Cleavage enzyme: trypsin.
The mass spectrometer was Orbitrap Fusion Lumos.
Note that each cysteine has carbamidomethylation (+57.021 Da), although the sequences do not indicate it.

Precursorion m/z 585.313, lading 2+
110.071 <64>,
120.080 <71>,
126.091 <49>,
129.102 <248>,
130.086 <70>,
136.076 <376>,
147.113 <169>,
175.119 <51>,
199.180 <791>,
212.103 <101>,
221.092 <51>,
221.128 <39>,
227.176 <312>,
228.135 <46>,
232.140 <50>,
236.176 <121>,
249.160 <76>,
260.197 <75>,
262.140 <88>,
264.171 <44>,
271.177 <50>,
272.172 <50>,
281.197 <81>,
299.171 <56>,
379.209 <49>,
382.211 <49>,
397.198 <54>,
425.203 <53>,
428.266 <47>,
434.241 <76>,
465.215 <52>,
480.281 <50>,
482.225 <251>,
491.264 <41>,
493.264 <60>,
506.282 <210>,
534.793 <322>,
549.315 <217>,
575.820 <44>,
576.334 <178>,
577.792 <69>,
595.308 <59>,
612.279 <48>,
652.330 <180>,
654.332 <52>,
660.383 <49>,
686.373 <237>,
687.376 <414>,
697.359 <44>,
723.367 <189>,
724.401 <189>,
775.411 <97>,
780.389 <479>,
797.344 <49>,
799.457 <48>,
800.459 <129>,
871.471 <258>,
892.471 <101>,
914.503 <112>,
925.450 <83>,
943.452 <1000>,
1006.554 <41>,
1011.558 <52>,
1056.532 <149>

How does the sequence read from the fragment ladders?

Precursor m/z = 585.313, charge = 2+, neutral mass = 1168.611 Da.

The y ladder begins at 19.018 (water plus a proton) and is read from the C-terminus:
y1 147.113: +128.095 = K
y2 262.140: +115.027 = D
y3 425.203: +163.063 = Y
y4 482.225: +57.022 = G
y5 595.308: +113.083 = L/I
y6 652.330: +57.022 = G
y7 723.367: +71.037 = A
y8 780.389: +57.022 = G
y9 943.452: +163.063 = Y
y10 1056.532: +113.080 = L/I
From: last y ion; to: whole peptide (MH+); difference: 113.09 = L/I

This spectrum was matched to ILYGAGIGYDK, which has a computed mass of 1168.613 Da. The ladders do not distinguish L from I.

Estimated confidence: 0.99
Fragment annotation: 147.11 [y1]; 262.14 [y2]; 425.20 [y3]; 482.23 [y4]; 595.31 [y5]; 652.33 [y6]; 723.37 [y7]; 780.39 [y8]; 943.45 [y9]; 1056.53 [y10]; 227.18 [b2]; 129.10 [y1-H2O]; 130.09 [y1-NH3]; 925.45 [y9-H2O]; 199.18 [a2]; 221.09 [int. YG]; 228.14 [int. GIG]; 299.17 [int. GAGI]; 136.08 [imm Y]